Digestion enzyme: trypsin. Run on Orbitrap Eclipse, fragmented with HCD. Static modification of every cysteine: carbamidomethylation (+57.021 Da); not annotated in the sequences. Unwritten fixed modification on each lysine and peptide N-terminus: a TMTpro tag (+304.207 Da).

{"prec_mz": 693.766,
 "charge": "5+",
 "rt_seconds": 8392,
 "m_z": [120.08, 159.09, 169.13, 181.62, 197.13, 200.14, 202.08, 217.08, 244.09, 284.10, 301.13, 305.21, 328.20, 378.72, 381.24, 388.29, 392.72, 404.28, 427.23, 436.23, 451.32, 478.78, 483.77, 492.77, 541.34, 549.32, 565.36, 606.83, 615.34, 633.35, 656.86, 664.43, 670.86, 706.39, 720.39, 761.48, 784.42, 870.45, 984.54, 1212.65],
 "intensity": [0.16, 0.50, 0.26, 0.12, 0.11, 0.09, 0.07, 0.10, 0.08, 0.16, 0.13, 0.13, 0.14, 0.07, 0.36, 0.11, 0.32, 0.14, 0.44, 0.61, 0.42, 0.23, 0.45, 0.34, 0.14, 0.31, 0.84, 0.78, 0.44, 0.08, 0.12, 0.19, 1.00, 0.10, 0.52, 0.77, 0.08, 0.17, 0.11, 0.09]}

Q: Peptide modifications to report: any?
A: Modifications to report: none.

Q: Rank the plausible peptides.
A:
* VHNESILDQVWNIFSEASNSEPVNK	0.99

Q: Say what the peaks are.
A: 670.86 (b9++); 565.36 (y2); 606.83 (b8++); 761.48 (y4); 436.23 (b5++); 720.39 (b10++); 159.09 (imm. W); 483.77 (b6-H2O++); 427.23 (b5-H2O++); 451.32 (y1); 381.24 (y4++); 492.77 (b6++); 392.72 (b4++); 549.32 (b7++); 169.13 (PV-CO internal); 664.43 (y3); 870.45 (b12++); 120.08 (imm. F); 328.20 (b3++); 541.34 (b2); 404.28 (b1); 305.21 (intact tag); 301.13 (WN internal); 197.13 (PV internal); 984.54 (b6); 217.08 (ES internal); 1212.65 (b8); 244.09 (NE internal); 784.42 (b4); 202.08 (SN internal)

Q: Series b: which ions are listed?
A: b1, b2, b3, b4, b5, b6, b7, b8, b9, b10 and b12.

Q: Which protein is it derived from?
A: Cell growth-regulating nucleolar protein (LYAR, Q9NX58), residues 124 to 148.